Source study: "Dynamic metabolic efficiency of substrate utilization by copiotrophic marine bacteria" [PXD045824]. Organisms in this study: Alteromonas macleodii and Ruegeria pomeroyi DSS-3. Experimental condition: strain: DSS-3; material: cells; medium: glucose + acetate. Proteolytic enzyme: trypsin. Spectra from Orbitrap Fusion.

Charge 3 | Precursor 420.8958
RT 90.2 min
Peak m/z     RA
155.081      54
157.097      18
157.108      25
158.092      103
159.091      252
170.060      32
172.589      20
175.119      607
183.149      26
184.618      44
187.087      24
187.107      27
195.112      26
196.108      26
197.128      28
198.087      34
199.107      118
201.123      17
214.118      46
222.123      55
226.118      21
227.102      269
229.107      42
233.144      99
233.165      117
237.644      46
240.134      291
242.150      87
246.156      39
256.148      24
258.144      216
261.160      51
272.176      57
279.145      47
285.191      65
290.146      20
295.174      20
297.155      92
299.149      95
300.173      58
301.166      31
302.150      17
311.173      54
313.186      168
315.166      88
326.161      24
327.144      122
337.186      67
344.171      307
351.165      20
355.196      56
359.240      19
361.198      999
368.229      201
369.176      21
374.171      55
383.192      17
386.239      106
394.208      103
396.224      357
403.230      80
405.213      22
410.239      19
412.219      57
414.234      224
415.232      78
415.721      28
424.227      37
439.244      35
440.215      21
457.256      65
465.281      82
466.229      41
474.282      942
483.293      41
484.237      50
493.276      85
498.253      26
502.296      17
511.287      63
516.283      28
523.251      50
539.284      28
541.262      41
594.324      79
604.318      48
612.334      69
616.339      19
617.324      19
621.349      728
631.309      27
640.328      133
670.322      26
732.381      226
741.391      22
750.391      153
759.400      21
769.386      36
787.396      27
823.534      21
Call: EKGVPEFLWR 99%
PTMs: none
Formula: C60H89N15O15
Calculated monoisotopic mass: 1259.6663 Da
Explained intensity: 73%
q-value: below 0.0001
Protein: Vitamin B12-dependent ribonucleotide reductase (nrdJ, Q5LRJ1)
Protein positions: 74-83
Taxon: Ruegeria pomeroyi
Precursor neutral mass: 1259.666 Da
Order not shown by the fragments: E1-K2
Fragment annotation: y2 361.198, y3 474.282, y4 621.349, y1 175.119, b4-H2O 396.224, y2-NH3 344.171, b2-H2O 240.134, internal-PE 227.102, immonium W 159.091, y5-H2O 732.381, b4 414.234, b2 258.144, y5 750.391, b6 640.328, b4-NH3 2+ 199.107, internal-FL-CO 233.165, a4 386.239, y1-NH3 158.092, b3-H2O 297.155, b3 315.166, b5-H2O 493.276, a6 612.334, y3-NH3 457.256, internal-KGV 285.191, b5 511.287, internal-LW 300.173, internal-LW-CO 272.176, internal-PEF 374.171, internal-FL 261.160, y4-NH3 604.318, y3 2+ 237.644, a5 483.293, y6 2+ 424.227, b7-H2O 769.386, internal-VP 197.128, b7 787.396, y1-H2O 157.108, b5 2+ 256.148, a7 759.400, y2-NH3 2+ 172.589, internal-GV 157.097, internal-GVPE 383.192